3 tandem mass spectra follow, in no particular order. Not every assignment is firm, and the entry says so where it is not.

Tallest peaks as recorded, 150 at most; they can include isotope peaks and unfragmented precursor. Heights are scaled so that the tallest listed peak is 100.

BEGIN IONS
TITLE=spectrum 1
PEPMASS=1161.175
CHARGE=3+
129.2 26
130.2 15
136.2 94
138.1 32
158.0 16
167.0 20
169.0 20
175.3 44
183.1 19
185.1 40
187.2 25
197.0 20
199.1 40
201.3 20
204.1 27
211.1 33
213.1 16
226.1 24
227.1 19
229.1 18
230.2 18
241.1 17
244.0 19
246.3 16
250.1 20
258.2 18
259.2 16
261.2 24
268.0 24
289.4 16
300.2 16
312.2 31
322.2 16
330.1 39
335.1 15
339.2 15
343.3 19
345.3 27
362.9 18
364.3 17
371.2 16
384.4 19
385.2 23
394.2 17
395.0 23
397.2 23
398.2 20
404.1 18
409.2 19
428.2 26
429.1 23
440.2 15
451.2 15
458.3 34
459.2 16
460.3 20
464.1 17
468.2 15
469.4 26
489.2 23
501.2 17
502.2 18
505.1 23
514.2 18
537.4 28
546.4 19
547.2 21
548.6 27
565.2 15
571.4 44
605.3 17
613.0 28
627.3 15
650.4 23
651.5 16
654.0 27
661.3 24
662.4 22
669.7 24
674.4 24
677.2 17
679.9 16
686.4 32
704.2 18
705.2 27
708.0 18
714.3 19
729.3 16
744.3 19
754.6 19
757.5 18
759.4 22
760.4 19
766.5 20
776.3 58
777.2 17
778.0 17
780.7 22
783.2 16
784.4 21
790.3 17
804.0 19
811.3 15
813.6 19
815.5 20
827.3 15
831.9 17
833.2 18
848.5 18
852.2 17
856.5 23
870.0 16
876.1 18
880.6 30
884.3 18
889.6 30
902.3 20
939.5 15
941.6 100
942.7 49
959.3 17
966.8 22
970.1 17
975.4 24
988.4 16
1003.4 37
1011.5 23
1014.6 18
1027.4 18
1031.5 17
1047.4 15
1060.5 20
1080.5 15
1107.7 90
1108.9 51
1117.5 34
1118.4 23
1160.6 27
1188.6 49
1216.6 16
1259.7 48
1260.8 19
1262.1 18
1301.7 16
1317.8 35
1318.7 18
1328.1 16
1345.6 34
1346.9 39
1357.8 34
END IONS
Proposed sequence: none found

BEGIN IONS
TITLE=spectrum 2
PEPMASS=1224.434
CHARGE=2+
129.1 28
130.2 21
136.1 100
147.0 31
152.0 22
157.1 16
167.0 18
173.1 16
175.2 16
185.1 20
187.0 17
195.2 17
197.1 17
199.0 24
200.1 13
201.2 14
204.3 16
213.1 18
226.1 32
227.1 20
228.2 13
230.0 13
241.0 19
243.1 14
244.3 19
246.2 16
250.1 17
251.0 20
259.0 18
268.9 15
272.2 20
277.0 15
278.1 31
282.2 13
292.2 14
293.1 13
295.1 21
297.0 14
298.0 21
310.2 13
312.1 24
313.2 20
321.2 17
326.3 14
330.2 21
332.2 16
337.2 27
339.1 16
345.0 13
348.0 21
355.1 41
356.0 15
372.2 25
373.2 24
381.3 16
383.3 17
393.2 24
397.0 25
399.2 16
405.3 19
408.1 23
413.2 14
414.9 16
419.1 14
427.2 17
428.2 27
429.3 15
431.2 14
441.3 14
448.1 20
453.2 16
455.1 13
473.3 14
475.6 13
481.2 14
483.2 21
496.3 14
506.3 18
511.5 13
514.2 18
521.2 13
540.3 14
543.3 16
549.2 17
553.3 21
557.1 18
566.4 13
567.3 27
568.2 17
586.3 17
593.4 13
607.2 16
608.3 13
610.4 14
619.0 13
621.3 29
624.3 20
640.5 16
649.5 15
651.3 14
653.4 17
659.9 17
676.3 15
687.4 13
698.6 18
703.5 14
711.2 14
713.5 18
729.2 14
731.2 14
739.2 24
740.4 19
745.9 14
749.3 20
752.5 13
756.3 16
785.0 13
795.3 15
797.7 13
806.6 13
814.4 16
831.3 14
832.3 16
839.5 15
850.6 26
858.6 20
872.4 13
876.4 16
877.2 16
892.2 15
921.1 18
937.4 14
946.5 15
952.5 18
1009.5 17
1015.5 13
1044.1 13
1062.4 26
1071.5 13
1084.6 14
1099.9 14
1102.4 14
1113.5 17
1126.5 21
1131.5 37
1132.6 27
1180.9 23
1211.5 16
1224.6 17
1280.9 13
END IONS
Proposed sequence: EENQT[+79.9663]GPTTT[+79.9663]PSDT[+79.9663]QDLDMK
Confidence: outside chance, 20%
Next best: EENQT[+79.9663]GPTTT[+79.9663]PS[+79.9663]DTQDLDMK (outside chance, 15%); EENQTGPT[+79.9663]TT[+79.9663]PSDT[+79.9663]QDLDMK (outside chance, 10%); EENQTGPTT[+79.9663]T[+79.9663]PSDT[+79.9663]QDLDMK (outside chance, 10%)
The peaks do not settle the modification site.
Peak annotations under the best match:
y1+: 147.0
y2+: 278.1
y3+: 393.2
y4+: 506.3
y5+: 621.3
y6+: 749.3
b2+: 259.0
b6+: 739.2
y7-H3PO4+: 832.3
y10-H3PO4+: 1131.5
b3-H2O+: 355.1
b4-H2O+: 483.2
a3+: 345.0
y10-H3PO4+ isotope: 1132.6

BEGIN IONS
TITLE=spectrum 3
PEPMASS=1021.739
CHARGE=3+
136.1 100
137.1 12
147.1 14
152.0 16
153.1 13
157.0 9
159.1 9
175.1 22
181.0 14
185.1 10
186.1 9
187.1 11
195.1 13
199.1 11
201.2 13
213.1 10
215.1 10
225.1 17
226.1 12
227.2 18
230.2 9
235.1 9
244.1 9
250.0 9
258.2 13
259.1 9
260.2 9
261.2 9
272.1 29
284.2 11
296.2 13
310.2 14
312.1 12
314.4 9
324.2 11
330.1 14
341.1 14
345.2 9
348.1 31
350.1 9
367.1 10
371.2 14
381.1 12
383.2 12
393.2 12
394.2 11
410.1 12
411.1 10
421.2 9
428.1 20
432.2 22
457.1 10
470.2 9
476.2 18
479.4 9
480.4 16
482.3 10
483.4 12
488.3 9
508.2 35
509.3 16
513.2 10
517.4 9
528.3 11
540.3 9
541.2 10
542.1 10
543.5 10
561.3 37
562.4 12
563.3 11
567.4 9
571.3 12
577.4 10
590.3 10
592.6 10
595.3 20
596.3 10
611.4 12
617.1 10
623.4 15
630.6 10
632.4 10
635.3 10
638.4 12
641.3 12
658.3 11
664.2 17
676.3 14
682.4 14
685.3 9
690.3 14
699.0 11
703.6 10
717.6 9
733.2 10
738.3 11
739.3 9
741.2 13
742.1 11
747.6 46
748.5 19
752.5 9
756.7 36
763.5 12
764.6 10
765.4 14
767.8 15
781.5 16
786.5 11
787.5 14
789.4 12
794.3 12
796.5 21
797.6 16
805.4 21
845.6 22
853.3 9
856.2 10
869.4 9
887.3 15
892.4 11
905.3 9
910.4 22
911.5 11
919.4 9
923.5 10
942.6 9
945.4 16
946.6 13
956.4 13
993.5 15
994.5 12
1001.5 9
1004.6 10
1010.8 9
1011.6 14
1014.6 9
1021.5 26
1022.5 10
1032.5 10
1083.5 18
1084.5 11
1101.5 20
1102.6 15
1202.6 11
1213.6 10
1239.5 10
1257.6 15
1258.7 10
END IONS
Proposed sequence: unknown

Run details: Sampled organism(s): Mus musculus. Instrument used: Orbitrap Fusion Lumos. The fragment scans are low resolution (about ±0.5 m/z).